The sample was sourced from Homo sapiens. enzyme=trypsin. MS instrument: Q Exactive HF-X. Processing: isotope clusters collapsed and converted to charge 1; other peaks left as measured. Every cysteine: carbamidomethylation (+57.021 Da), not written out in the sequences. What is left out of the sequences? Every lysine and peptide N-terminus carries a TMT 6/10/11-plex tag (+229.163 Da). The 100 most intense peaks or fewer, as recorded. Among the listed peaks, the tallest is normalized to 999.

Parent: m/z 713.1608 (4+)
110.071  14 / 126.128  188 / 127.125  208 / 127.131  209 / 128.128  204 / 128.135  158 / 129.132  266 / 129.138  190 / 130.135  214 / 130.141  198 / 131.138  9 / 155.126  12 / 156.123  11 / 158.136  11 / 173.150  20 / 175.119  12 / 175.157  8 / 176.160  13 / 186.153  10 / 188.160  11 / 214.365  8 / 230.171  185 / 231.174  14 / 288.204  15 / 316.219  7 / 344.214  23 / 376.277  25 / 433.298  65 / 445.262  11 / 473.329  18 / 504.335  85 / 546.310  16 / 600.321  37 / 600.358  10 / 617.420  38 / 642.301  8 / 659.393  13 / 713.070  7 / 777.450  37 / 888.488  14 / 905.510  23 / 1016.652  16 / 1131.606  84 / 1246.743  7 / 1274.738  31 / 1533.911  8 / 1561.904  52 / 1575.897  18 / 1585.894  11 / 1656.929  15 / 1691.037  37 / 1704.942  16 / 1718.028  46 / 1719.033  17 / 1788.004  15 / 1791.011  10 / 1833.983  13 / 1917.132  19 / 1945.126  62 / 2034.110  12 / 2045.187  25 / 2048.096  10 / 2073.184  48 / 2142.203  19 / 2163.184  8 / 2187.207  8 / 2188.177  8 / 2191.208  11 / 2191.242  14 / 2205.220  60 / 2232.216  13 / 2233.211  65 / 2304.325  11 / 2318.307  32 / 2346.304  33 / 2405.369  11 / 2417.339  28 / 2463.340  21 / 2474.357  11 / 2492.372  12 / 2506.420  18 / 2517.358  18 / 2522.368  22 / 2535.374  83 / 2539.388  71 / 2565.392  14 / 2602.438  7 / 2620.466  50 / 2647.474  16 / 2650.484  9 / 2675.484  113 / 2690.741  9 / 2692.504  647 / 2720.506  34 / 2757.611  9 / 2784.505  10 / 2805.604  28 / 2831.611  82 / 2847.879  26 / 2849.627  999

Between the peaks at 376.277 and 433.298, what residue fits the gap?
A gap of 57.021 fits glycine (G), residue mass 57.021.

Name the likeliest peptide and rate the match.
NTTIKEESKPEQCLAGK 0.99

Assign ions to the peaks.
2849.627: precursor | 129.132: reporter | 130.135: reporter | 127.131: reporter | 127.125: reporter | 128.128: reporter | 130.141: reporter | 129.138: reporter | 126.128: reporter | 230.171: intact tag | 128.135: reporter | 504.335: y3 | 1131.606: y8 | 433.298: y2 | 2233.211: b13 | 1945.126: b11 | 2205.220: a13 | 2073.184: b12 | 617.420: y4 | 777.450: y5 | 2346.304: b14 | 2318.307: a14 | 1274.738: b7 | 2417.339: b15 | 2045.187: a12 | 376.277: y1 | 905.510: y6 | 344.214: b1 | 1917.132: a11 | 1575.897: y10 | 2506.420: y16 | 1704.942: y11 | 546.310: b3 | 1016.652: b5 | 231.174: intact tag isotope | 888.488: y6-NH3 | 2191.242: y13 | 1833.983: y12 | 659.393: b4 | 445.262: b2 | 2474.357: b16 | 2304.325: y14 | 2405.369: y15 | 131.138: reporter | 1246.743: a7 | 316.219: a1

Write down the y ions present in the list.
y1, y2, y3, y4, y5, y6, y8, y10, y11, y12, y13, y14, y15 and y16.